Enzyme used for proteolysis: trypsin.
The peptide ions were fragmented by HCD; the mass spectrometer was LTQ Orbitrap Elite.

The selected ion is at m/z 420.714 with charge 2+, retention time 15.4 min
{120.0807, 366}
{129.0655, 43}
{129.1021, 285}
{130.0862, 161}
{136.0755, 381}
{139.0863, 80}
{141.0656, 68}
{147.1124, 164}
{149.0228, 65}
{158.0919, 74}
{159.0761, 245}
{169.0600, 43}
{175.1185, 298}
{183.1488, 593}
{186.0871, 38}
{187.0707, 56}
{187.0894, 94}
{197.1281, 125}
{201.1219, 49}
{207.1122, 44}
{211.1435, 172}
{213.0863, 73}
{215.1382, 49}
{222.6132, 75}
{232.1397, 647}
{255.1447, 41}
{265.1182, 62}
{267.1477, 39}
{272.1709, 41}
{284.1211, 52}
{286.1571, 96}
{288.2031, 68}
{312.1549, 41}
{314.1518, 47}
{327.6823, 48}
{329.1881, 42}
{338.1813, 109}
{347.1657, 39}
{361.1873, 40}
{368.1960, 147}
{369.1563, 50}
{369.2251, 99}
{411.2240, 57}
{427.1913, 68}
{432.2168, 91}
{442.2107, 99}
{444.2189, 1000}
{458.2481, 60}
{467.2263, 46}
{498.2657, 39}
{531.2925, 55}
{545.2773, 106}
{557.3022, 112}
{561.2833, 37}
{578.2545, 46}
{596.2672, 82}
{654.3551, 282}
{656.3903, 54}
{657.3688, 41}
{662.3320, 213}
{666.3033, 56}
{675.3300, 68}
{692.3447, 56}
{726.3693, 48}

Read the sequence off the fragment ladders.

With m/z 420.714 and charge 2+, the precursor has a neutral mass of 839.413 Da.

y series, read from the C-terminus, beginning at water plus a proton (19.018):
y1 175.1185: +156.1007 = R
y2 232.1397: +57.0212 = G
y3 347.1657: +115.0260 = D
y4 444.2189: +97.0532 = P
y5 557.3022: +113.0833 = L/I
y6 654.3551: +97.0529 = P
Difference between MH+ and the last y ion: 186.07 = a gap that may be W, or A + D, or E + G (this step gives no order)

b ladder, starting at 1.007 for a proton, read from the N-terminus:
b? 187.0707: +186.0634 = a gap that may be W, or A + D, or E + G (this step gives no order)
b? 284.1211: +97.0504 = P
b? 666.3033: +382.1822 = a gap (residues unknown)
The last b ion falls 156.11 short of MH+ minus water, which corresponds to R

So far the sequence reads <gap 186.0634>PLPDGR, with masses in place of the unread parts. L is written for L/I.

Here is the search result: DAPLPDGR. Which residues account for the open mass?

DA accounts for the 186.0634 gap (calc. 186.064).
Its calculated mass is 839.414 Da, and the precursor gives 839.413.

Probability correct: 99%
Explained peaks:
158.0919 → y1-NH3
159.0761 → a2
169.0600 → b2-H2O
175.1185 → y1
187.0707 → b2
222.6132 → y4++
232.1397 → y2
284.1211 → b3
327.6823 → y6++
347.1657 → y3
427.1913 → y4-NH3
444.2189 → y4
557.3022 → y5
654.3551 → y6
666.3033 → b7